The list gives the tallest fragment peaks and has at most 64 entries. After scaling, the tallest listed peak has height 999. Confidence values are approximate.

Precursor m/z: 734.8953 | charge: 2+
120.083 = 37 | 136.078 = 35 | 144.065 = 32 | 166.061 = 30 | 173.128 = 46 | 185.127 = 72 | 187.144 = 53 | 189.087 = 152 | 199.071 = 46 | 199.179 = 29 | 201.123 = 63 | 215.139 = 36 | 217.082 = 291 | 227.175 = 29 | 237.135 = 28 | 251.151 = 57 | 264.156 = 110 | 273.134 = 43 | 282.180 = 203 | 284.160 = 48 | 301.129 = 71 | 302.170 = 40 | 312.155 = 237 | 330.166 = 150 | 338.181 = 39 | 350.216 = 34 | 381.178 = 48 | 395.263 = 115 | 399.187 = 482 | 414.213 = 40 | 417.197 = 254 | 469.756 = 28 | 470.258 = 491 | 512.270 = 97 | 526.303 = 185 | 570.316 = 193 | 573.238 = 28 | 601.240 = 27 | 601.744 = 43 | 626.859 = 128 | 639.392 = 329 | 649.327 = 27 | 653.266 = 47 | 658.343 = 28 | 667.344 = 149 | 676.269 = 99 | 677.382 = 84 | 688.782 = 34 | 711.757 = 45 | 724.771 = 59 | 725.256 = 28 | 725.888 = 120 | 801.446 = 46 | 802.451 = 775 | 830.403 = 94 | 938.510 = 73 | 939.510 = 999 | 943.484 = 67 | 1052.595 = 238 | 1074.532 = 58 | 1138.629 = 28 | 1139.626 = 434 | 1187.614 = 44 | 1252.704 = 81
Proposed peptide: DTLSIHYLMLPR(+10) - 99%
PTMs: a heavy SILAC label on R12
Molecular formula: C60[13C]6H107N13[15N]4O18S
Precursor error: -1.6 ppm
Bonds covered: 11 of 11
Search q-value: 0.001
Residues the ladder does not order: none
Marked peaks: [(939.51, "y7"), (802.45, "y6"), (470.26, "y7++"), (399.19, "b4-H2O"), (1139.63, "y9"), (639.39, "y5"), (217.08, "b2"), (417.20, "b4"), (1052.60, "y8"), (312.16, "b3-H2O"), (282.18, "y2"), (570.32, "y9++"), (526.30, "y4"), (189.09, "a2"), (330.17, "b3"), (667.34, "b6"), (626.86, "y10++"), (725.89, "precursor-H2O++"), (395.26, "y3"), (512.27, "b5-H2O"), (830.40, "b7"), (677.38, "y11++"), (1252.70, "y10"), (185.13, "y1"), (301.13, "HY internal"), (943.48, "b8"), (201.12, "LS internal"), (1074.53, "b9"), (251.15, "IH internal"), (187.14, "TL-CO internal"), (199.07, "b2-H2O"), (173.13, "LS-CO internal"), (1187.61, "b10"), (273.13, "HY-CO internal"), (414.21, "IHY internal"), (302.17, "a3"), (338.18, "SIH internal"), (215.14, "TL internal"), (136.08, "imm(Y)"), (649.33, "b6-H2O")]

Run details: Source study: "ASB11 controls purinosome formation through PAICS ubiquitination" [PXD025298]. In terms of species, the sample is from Homo sapiens. Experimental condition: material: kidney cells; treatment: proteasome inhibitor MG132; dose: 1 mM; time: 16 hours; medium: SILAC DMEM with 10% dialyzed fetal bovine serum; extract: K-ε-GG ubiquitin remnant peptide enrichment; method: SILAC (heavy Arg10/Lys6 vs light), Orbitrap Elite; silac mix: ASB11 overexpression (heavy) vs empty vector (light). Peptides were produced with trypsin as the protease. Fragmentation: HCD.